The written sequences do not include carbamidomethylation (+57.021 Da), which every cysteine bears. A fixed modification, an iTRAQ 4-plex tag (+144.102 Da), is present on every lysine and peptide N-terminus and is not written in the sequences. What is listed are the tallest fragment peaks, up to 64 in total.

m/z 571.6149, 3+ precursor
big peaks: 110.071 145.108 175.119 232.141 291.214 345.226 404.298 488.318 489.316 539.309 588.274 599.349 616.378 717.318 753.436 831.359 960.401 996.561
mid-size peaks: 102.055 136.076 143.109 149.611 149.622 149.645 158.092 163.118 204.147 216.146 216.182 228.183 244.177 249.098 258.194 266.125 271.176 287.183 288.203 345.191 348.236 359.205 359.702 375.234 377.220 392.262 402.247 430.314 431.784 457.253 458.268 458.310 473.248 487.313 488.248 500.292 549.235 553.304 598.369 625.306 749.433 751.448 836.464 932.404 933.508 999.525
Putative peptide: VDNDENEHQLSLR, 0.99
Chemical formula: C67[13C]3H113N22[15N]O27; Precursor mass error: -1.1 ppm; Cleavages seen: 12 of 12; Protein's organism: Mus musculus; Neutral mass: 1711.823 Da; Stretches of unproven order: none
Peak identities: 175.119 [y1 +R], 288.203 [y2 +L], 375.234 [y3 +S], 488.318 [y4 +L], 616.378 [y5 +Q], 753.436 [y6 +H], 377.220 [y6^2+], 244.177 [b1 +V], 359.205 [b2 +D], 473.248 [b3 +N], 588.274 [b4 +D], 717.318 [b5 +E], 831.359 [b6 +N], 960.401 [b7 +E], 549.235 [b8^2+ +H], 158.092 [y1-NH3], 271.176 [y2-NH3], 598.369 [y5-H2O], 599.349 [y5-NH3], 216.182 [a1], 932.404 [a7], 266.125 [int(HQ)], 102.055 [immonium E], 110.071 [immonium H], 145.108 [whole tag]

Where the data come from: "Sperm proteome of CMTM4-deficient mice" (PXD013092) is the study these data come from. The biological material was derived from Mus musculus. The sample: material: sperm; itraq mix: Cmtm4 knockout and wild type. Cleaved with trypsin. MS used: Q Exactive.